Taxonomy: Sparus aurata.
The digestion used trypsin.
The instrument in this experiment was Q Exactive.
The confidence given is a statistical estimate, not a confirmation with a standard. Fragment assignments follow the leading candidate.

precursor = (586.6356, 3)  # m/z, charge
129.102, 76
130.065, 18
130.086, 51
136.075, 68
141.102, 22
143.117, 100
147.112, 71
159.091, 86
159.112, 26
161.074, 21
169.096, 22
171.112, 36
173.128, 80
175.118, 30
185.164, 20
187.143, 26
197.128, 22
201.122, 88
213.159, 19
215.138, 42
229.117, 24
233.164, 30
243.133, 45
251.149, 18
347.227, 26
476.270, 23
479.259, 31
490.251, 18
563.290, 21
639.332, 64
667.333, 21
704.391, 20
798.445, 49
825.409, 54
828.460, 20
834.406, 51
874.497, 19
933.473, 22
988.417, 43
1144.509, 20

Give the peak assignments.
147.112 y1 +K | 347.227 y3 +SL | 476.270 y4 +E | 639.332 y5 +Y | 825.409 y6 +W | 229.117 b2 +ID | 479.259 b4 +LH | 834.406 b8 | 933.473 b9 +V | 129.102 y1-H2O | 130.086 y1-NH3 | 201.122 a2 | 251.149 LH internal | 136.075 immonium Y | 159.091 immonium W

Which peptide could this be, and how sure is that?
IDLHPGSNVWYESLK
ID confidence: confident, 99%